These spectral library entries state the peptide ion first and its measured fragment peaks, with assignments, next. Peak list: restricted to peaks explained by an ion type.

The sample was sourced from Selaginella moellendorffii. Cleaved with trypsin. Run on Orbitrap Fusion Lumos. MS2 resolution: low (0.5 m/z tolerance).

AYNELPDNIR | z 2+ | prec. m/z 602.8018
402.34 = 25 (y3) / 460.23 = 25 (b4-H2O) / 478.32 = 112 (b4) / 479.33 = 27 (b4 isotope) / 486.06 = 113 (y8²⁺)
563.48 = 79 (a5) / 573.53 = 39 (b5-H2O) / 574.45 = 117 (b5-NH3) / 575.45 = 39 (b5-NH3 isotope) / 591.43 = 532 (b5)
592.49 = 127 (b5 isotope) / 593.74 = 244 (precursor-H2O²⁺) / 614.47 = 999 (y5) / 615.44 = 248 (y5 isotope) / 727.59 = 277 (y6)
728.57 = 84 (y6 isotope) / 775.56 = 26 (a7) / 856.67 = 86 (y7) / 857.66 = 37 (y7 isotope) / 970.72 = 91 (y8)
971.70 = 42 (y8 isotope)
P(correct): 0.99

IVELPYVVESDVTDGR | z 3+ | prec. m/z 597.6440
347.18 = 257 (y3) / 448.39 = 782 (y4) / 449.34 = 148 (y4 isotope) / 455.41 = 237 (b4) / 457.54 = 445 (b8²⁺)
489.54 = 448 (y9²⁺) / 522.02 = 372 (b9²⁺) / 547.45 = 436 (y5) / 548.40 = 173 (y5 isotope) / 565.61 = 334 (b10²⁺)
660.01 = 142 (y12-H2O²⁺) / 662.58 = 406 (y6) / 669.14 = 260 (y12²⁺) / 672.70 = 854 (b12²⁺) / 715.53 = 280 (b6)
723.15 = 502 (b13²⁺) / 749.52 = 613 (y7) / 750.50 = 234 (y7 isotope) / 790.29 = 606 (y14²⁺) / 814.66 = 999 (b7)
815.66 = 374 (b7 isotope) / 878.60 = 385 (y8) / 913.74 = 380 (b8) / 914.79 = 137 (b8 isotope) / 1244.88 = 182 (b11)
P(correct): 0.99